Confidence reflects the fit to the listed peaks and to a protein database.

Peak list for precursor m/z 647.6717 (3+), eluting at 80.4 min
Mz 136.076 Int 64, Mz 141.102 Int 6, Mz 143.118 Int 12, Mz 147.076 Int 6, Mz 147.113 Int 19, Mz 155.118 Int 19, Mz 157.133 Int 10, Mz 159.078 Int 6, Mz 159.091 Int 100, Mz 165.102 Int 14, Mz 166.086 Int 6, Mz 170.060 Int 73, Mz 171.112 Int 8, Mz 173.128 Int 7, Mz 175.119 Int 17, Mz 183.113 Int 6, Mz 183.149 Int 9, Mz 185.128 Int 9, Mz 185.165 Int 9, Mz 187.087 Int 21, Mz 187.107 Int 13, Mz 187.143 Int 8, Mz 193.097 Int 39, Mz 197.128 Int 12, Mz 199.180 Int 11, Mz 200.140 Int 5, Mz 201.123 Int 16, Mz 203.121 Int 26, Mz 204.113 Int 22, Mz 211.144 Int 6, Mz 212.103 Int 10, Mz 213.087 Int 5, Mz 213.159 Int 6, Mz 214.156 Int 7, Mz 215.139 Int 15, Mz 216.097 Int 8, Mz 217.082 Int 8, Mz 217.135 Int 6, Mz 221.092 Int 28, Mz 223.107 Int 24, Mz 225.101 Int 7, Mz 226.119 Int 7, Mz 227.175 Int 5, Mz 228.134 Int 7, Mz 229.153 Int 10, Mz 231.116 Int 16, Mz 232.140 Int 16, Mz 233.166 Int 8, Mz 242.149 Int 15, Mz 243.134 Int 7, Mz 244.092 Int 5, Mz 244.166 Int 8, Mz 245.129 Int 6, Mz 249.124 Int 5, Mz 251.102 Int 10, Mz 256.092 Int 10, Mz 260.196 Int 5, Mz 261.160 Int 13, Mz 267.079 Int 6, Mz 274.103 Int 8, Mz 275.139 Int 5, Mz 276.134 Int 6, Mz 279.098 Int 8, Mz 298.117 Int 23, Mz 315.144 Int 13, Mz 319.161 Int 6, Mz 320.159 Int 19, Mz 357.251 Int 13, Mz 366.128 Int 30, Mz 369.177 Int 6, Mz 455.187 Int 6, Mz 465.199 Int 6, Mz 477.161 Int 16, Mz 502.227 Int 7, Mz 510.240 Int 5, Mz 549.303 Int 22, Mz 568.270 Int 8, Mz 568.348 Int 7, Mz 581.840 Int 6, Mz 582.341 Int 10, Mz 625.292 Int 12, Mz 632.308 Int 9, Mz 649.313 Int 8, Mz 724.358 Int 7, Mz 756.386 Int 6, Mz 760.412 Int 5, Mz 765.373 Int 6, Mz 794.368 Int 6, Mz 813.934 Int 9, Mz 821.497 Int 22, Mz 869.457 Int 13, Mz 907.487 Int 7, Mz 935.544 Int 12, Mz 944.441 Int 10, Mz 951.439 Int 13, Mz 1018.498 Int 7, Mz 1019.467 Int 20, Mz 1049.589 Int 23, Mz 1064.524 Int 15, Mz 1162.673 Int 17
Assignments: 147.113 is y(1), 260.196 is y(2), 357.251 is y(3), 568.348 is y(5), 821.497 is y(7), 935.544 is y(8), 1049.589 is y(9), 1162.673 is y(10), 581.840 is y(10)²⁺, 813.934 is y(14)²⁺, 315.144 is b(2), 869.457 is y(15)-NH3²⁺, 298.117 is b(2)-NH3, 366.128 is internal SYD, 465.199 is internal SYDV, 136.076 is imm. Y, 159.091 is imm. W
Candidates, best first:
* WQSYDVLNNPRPNPLK (prob. 99%)
Formula: C88H133N25O25
Calculated mass: 1939.9904 Da
Bond coverage: 9 of 15
From protein: Glycoprotein A33 (transmembrane), paralog a (gpa33a, A0A0R4IIH3)
Observed mass: 1939.993 Da

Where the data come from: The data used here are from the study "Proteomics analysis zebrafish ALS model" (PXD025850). The sample originates from Danio rerio. Sample conditions: material: whole larvae; time: 6 days post fertilization. Proteolysis: trypsin. Recorded on Q Exactive.